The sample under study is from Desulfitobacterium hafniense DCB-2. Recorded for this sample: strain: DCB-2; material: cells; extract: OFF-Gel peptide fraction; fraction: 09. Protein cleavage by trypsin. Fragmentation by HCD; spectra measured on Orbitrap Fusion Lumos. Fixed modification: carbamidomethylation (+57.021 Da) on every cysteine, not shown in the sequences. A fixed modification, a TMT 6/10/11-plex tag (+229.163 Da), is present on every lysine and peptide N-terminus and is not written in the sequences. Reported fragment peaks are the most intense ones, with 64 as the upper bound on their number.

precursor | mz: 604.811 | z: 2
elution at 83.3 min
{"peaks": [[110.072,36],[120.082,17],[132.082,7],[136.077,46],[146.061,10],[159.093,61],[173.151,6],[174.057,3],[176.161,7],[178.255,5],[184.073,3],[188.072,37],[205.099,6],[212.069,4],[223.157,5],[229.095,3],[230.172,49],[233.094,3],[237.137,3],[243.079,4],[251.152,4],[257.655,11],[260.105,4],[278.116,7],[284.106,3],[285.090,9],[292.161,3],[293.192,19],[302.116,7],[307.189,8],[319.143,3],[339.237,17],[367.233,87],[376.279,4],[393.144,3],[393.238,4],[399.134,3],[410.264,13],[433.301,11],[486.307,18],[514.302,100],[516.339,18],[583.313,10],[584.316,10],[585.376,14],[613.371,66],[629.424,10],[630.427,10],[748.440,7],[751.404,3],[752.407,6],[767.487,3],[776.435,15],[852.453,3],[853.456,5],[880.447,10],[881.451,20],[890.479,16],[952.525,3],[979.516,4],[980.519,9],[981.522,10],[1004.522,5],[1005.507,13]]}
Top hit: HFVYNNW 0.98
PTMs: only the fixed ones
Calculated mass: 1207.5977 Da
Explained intensity: 63%
Bonds covered: 6 of 6
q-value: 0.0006
From protein: Probable butyrate:acetyl-CoA coenzyme A-transferase (Dhaf_2858, B8FXG2)
Protein positions: 76-82
Taxon: Desulfitobacterium hafniense
Observed mass: 1207.607 Da
Order not shown by the fragments: none
Assigned peaks:
205.10	y1
319.14	y2
367.23	b1
514.30	b2
613.37	b3
776.44	b4
890.48	b5
1004.52	b6
302.12	y2-NH3
339.24	a1
486.31	a2
585.38	a3
748.44	a4
229.10	internal NN
278.12	internal YN
110.07	imm(H)
120.08	imm(F)
136.08	imm(Y)
159.09	imm(W)
230.17	tag ion